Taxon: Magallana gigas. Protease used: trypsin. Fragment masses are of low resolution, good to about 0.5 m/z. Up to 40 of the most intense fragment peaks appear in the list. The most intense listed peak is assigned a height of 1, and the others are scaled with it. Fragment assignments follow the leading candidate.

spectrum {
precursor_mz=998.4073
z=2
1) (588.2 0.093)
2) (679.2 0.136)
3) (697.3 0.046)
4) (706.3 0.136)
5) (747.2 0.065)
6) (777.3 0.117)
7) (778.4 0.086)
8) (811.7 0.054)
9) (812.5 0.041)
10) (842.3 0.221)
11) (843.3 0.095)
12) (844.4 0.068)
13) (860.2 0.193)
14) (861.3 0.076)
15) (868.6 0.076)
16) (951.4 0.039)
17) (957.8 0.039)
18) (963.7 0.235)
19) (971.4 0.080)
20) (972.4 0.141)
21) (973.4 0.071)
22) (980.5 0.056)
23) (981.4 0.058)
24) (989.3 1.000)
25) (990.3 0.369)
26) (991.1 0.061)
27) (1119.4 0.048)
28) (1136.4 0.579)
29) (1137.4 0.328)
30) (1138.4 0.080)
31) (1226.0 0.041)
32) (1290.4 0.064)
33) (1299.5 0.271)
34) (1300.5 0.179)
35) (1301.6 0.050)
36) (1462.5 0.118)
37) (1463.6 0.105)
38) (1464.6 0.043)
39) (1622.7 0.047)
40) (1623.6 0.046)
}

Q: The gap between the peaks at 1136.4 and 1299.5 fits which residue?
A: The two peaks differ by 163.1; this matches tyrosine (Y), residue mass 163.1.

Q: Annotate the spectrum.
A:
679.2	b5-H2O
697.3	b5
706.3	y6
777.3	y7
811.7	y13^2
842.3	b6-H2O
843.3	b6-H2O 13C
860.2	b6
861.3	b6 13C
868.6	y14^2
971.4	y9-H2O
972.4	y9-NH3
973.4	y9-NH3 13C
1119.4	y10-NH3
1136.4	y10
1137.4	y10 13C
1290.4	b10
1299.5	y11
1300.5	y11 13C
1462.5	y12
1463.6	y12 13C
1622.7	y13
1623.6	y13 13C

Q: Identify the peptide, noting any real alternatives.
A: EMLC(cam)YYFPDASNNDEK [99%]

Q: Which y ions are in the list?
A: y6, y7, y10, y11, y12, y13 and y14.

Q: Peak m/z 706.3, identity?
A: m/z 706.3 is due to y6, that is, the last 6 residues (SNNDEK), charge 1+.